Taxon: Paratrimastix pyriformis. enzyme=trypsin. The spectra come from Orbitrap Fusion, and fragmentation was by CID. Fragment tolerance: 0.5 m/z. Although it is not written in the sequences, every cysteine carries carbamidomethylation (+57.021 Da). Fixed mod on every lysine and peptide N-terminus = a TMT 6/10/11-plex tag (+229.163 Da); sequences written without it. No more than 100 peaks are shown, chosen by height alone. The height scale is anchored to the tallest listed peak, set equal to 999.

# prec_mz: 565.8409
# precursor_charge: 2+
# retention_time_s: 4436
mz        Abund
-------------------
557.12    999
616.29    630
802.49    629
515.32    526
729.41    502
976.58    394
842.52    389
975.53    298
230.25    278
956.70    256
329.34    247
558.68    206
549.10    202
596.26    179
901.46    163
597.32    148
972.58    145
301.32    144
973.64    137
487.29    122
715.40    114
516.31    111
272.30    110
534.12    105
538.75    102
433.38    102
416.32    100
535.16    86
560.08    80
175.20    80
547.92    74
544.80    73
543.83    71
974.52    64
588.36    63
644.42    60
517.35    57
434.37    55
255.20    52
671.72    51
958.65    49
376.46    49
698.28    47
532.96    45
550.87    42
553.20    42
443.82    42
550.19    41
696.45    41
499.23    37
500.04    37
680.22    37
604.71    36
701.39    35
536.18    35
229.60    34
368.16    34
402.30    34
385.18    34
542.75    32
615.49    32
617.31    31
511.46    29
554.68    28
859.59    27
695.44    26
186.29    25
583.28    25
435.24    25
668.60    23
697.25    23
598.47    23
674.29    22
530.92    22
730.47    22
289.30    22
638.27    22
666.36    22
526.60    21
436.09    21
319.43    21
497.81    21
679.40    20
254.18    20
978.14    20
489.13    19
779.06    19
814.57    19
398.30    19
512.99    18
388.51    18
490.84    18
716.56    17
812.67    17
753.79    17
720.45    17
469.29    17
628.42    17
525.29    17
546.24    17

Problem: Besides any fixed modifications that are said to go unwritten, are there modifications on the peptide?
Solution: No reportable modification.

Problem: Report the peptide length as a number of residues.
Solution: Length: 8 residues.

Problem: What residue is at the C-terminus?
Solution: It is arginine (R).

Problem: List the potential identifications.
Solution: VSAELINR [99%]

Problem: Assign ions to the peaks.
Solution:
175.20 → y1+
289.30 → y2+
301.32 → a1+
329.34 → b1+
385.18 → y3-NH3+
402.30 → y3+
416.32 → b2+
487.29 → b3+
515.32 → y4+
516.31 → y4+ M+1
557.12 → p-H2O++
588.36 → a4+
616.29 → b4+
617.31 → b4+ M+1
644.42 → y5+
701.39 → a5+
715.40 → y6+
716.56 → y6+ M+1
729.41 → b5+
730.47 → b5+ M+1
802.49 → y7+
842.52 → b6+
956.70 → b7+

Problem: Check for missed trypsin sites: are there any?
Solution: No site was missed.

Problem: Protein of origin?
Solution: 40S ribosomal protein S20 (PAPYR_1964, A0ABQ8UUI0), residues 38 to 45.

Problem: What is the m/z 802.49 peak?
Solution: For m/z 802.49, the assignment is y7+: the last 7 residues (SAELINR), charge 1+.